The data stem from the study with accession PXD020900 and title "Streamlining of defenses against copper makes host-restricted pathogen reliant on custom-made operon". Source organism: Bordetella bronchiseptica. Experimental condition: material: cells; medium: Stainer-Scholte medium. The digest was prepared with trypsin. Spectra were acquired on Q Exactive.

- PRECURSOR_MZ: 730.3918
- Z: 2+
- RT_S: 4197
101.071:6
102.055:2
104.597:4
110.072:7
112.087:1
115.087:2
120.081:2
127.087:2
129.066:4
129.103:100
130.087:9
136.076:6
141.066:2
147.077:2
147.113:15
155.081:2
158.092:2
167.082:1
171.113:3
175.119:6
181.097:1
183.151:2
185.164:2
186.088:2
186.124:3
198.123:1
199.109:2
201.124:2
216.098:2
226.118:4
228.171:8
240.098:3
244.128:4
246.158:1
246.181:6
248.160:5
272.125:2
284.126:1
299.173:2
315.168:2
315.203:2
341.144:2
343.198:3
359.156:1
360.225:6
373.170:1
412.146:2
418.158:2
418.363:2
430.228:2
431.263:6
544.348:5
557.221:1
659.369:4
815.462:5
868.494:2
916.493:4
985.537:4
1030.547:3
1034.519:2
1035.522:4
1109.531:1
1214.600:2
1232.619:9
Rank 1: VKSDNTGVDIANVK
Match confidence: 0.99
Mods: none; Molecular formula: C61H106N18O23; Precursor mass error: +0.8 ppm; Cleavages seen: 11 of 13; Organism: Bordetella bronchiseptica; Neutral mass: 1458.769 Da
Assignments: 129.10 is y(1)-H2O; 130.09 is y(1)-NH3; 147.11 is y(1); 228.17 is b(2); 246.18 is y(2); 272.13 is int(GVD); 299.17 is int(IAN); 315.20 is b(3); 343.20 is y(3)-NH3; 360.23 is y(3); 373.17 is int(TGVD); 418.16 is int(SDNT); 430.23 is b(4); 431.26 is y(4); 544.35 is y(5); 659.37 is y(6); 815.46 is y(8); 916.49 is y(9); 1030.55 is y(10); 1214.60 is b(12); 1232.62 is y(12)